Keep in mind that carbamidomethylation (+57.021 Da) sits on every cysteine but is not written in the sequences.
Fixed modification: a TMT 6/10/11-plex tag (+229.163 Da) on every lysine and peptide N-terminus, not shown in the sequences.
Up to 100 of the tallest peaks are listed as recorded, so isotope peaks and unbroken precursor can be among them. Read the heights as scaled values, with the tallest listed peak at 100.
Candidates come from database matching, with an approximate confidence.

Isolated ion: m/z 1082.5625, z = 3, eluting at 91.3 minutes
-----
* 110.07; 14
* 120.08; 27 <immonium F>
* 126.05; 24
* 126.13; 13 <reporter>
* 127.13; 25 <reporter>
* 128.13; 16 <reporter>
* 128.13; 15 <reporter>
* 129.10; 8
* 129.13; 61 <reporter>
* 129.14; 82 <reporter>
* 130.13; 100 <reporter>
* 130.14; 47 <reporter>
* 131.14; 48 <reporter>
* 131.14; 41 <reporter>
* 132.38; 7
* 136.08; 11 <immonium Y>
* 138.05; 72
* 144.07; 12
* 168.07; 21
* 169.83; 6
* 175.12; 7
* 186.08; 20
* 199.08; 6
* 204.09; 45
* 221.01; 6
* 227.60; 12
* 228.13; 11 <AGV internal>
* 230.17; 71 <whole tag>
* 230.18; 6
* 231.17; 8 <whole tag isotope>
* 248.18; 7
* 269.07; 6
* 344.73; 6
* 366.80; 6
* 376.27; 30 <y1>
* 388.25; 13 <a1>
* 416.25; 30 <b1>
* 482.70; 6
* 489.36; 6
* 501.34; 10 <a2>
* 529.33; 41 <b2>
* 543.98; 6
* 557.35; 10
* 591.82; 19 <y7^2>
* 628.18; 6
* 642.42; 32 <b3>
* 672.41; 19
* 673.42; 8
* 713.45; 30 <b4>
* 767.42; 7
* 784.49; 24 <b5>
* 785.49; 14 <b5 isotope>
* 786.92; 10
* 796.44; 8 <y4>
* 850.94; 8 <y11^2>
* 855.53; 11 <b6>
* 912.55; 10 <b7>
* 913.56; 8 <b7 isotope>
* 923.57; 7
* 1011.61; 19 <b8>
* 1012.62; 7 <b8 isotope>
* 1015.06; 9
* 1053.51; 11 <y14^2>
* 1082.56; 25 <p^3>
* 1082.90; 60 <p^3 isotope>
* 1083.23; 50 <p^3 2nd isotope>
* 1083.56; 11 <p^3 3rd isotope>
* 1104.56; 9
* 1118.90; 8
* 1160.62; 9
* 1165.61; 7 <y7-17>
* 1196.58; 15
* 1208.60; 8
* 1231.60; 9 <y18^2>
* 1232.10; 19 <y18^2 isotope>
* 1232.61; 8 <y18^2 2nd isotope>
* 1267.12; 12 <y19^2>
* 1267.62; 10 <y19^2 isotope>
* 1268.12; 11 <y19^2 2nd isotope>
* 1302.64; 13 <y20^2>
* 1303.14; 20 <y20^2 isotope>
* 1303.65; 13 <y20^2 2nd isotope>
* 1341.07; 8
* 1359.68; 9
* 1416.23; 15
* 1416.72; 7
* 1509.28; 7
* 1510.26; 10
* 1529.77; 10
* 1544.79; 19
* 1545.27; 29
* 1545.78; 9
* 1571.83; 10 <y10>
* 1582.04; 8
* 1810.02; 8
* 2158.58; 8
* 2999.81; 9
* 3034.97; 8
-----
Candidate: WLLAAAGVEFEEEFLETREQYEK, very strong
PTMs: only the fixed ones | Elemental formula: C144[13C]8H227N31[15N]2O45 | Calculated mass: 3244.6698 Da | Explained intensity: 67% | Bond coverage: 14 of 22 | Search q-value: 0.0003 | Source protein: Glutathione S-transferase A4 (Gsta4, P24472) | Position in protein: 21-43 | Organism: Mus musculus | Measured neutral mass: 3244.666 Da | Order not shown by the fragments: F10-E12, F14-E16, T17-E19, Q20-E22

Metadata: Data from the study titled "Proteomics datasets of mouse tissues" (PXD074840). Sample species: Mus musculus. Recorded for this sample: strain: C57BL/6N; sex: male and female mixed in TMT set. Proteolysis: trypsin. Spectra were recorded on Orbitrap Exploris 240 using HCD fragmentation.